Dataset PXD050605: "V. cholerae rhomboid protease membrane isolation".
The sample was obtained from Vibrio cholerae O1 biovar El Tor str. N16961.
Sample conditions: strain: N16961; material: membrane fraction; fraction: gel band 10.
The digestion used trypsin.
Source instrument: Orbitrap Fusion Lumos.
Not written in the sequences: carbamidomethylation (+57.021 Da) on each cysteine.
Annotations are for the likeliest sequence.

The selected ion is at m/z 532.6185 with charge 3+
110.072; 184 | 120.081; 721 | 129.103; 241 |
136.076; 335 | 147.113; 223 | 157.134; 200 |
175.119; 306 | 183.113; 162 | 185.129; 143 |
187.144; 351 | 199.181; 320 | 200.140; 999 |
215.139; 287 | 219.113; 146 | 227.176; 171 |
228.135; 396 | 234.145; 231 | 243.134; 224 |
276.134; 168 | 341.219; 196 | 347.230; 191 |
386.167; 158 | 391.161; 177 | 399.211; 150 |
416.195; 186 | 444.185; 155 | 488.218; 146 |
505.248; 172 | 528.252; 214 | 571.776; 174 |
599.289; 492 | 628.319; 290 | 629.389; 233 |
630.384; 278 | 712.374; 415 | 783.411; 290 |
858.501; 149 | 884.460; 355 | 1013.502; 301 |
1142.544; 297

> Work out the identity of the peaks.
y_1	175.119
y_3	399.211
y_4	528.252
y_5	599.289
y_7	783.411
y_9	1013.502
y_10	1142.544
y_10(2+)	571.776
y_11(2+)	628.319
b_2	228.135
b_3	341.219
a_2	200.140
int(AL-CO)	157.134
int(AL)	185.129
int(LI-CO)	199.181
int(LE-CO)	215.139
int(LI)	227.176
int(LE)	243.134
immonium H	110.072

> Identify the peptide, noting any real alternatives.
1. NLILEETALAEHSR: 99%

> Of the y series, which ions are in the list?
y1, y3, y4, y5, y7, y9, y10 and y11.

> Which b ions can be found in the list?
b2 and b3.

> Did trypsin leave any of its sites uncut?
Zero missed sites.

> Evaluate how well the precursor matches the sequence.
The theoretical value, m/z 532.6178, yields a relative error of +1.4 ppm.